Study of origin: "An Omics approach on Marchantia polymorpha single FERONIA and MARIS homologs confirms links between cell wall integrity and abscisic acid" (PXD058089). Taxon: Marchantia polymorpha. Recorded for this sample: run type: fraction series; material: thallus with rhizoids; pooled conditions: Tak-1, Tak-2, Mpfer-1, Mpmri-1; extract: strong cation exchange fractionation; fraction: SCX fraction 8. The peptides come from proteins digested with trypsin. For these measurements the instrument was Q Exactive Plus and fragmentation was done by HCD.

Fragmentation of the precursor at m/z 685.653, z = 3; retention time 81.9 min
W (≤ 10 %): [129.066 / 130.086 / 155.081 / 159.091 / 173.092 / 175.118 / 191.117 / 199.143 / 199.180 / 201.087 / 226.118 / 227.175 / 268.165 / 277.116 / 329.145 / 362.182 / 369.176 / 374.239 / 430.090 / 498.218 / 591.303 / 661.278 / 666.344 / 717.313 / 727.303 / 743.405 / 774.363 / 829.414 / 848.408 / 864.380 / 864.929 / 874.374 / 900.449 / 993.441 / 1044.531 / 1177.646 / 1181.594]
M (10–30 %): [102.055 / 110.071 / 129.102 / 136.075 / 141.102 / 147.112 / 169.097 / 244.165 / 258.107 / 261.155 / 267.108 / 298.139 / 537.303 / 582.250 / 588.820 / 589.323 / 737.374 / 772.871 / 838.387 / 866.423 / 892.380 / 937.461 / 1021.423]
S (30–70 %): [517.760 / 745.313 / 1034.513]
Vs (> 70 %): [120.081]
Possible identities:
1. HELSDYFEPAEAEYLNK (0.99)
Mods: none
Elemental formula: C93H131N21O32
Theoretical neutral mass: 2053.9269 Da
Backbone bonds with an ion: 13 of 16
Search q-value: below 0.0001
Order taken from the database: H1-E2, L3-D5
Peak annotations: y1 147.112, y2 261.155, y3 374.239, y4 537.303, y5 666.344, y6 737.374, y7 866.423, y8 937.461, y9 1034.513, y9²⁺ 517.760, b2 267.108, b5 582.250, b6 745.313, b7 892.380, b8 1021.423, y1-H2O 129.102, y1-NH3 130.086, y7-H2O 848.408, b3-H2O 362.182, b6-H2O 727.303, b7-H2O 874.374, int. PA-CO 141.102, int. PA 169.097, int. AE-CO 173.092, int. AE 201.087, int. FE 277.116, int. EPA 298.139, int. PAEA 369.176, int. PAEAE 498.218, int. PAEAEY 661.278, imm. E 102.055, imm. H 110.071, imm. F 120.081, imm. Y 136.075